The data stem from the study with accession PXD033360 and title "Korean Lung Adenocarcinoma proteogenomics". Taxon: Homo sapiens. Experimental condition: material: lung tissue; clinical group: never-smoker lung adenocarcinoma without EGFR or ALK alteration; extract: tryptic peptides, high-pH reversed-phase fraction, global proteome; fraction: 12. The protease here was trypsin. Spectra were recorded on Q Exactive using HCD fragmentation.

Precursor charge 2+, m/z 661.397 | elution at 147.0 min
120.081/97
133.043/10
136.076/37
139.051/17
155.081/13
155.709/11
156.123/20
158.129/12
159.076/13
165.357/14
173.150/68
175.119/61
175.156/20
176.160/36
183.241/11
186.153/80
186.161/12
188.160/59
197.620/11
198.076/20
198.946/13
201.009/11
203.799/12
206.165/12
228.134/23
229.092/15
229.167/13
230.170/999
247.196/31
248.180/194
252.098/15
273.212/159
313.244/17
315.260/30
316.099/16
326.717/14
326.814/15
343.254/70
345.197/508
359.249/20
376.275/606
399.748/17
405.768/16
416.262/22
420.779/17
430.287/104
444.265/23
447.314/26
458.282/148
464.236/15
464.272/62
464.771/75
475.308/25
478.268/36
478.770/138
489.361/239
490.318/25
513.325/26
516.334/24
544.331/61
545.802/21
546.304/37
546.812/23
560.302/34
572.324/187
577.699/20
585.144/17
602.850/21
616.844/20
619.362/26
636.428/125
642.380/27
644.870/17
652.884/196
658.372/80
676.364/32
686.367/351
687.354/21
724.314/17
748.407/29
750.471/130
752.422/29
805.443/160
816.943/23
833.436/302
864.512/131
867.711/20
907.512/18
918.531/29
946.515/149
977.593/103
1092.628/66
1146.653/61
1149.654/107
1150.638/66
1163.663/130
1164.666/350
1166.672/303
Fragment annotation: 376.275 = y1 +K[TMT6plex], 489.361 = y2 +I, 636.428 = y3 +F, 750.471 = y4 +N, 864.512 = y5 +N, 977.593 = y6 +L, 345.197 = b1 +[TMT6plex]-D, 458.282 = b2 +L, 572.324 = b3 +N, 686.367 = b4 +N, 833.436 = b5 +F, 946.515 = b6 +I, 359.249 = y1-NH3, 430.287 = a2, 544.331 = a3, 658.372 = a4, 805.443 = a5, 652.884 = precursor-NH3^2, 228.134 = int(LN), 229.092 = int(NN), 120.081 = imm(F), 230.170 = whole tag
Sequence: [TMT6plex]-DLNNFIK[TMT6plex] (high)
Modifications: a TMT 6/10/11-plex tag on the N-terminus and a TMT 6/10/11-plex tag on K7; Molecular formula: C55[13C]8H102N12[15N]2O16; Intensity explained: 59%; Backbone bonds with an ion: 6 of 6; Observed mass: 1320.779 Da; Order taken from the database: none